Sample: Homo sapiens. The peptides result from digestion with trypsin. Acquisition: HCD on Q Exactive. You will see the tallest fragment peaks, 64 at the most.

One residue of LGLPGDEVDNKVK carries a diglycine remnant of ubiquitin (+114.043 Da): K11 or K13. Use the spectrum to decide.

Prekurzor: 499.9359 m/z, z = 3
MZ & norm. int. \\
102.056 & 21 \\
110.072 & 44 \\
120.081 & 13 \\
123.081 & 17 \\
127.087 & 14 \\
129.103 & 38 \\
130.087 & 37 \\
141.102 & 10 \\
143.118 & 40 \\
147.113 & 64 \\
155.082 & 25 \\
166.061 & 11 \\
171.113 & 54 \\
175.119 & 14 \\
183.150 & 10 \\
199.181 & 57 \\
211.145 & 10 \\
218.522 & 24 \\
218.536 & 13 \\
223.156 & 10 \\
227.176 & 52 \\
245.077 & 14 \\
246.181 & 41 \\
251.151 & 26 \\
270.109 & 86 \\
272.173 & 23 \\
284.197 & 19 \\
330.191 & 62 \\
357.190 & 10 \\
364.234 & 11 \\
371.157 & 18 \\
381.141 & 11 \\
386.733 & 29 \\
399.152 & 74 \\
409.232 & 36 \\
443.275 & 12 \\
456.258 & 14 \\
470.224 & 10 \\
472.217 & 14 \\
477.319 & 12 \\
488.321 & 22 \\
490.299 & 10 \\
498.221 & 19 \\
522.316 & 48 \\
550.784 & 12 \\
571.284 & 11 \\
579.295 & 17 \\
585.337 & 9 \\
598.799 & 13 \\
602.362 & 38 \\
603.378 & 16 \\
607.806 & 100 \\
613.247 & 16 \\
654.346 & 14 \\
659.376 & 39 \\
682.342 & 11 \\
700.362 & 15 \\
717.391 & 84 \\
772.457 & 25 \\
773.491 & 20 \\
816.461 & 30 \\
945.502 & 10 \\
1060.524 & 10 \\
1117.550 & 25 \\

K11 fits y_1 at 147.113 and y_2 at 246.181; the alternative, K13, fails to. Position of the modification: K11. Written out: LGLPGDEVDNK(+114.04)VK.

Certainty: almost certain
Assignments:
mz,ion
102.056,immonium E
129.103,y_1-H2O
130.087,y_1-NH3
143.118,a_2
147.113,y_1
171.113,b_2
246.181,y_2
270.109,int. PGD
284.197,b_3
399.152,int. PGDE
456.258,int. NK(+114.04)V
472.217,int. DNK(+114.04)
488.321,y_3
498.221,int. PGDEV
571.284,int. VDNK(+114.04)
585.337,y_4-NH3
598.799,y_10-H2O 2+
602.362,y_4
607.806,y_10 2+
613.247,int. PGDEVD
654.346,a_7
682.342,b_7
700.362,y_5-NH3
717.391,y_5
816.461,y_6
945.502,y_7
1060.524,y_8
1117.550,y_9
Probable co-eluting peptide: LLIHLHPR [z=2] - y_1 175.119, b_2 227.176, y_2 272.173, y_3 409.232, b_4 477.319, y_4 522.316, y_5 659.376, y_6 772.457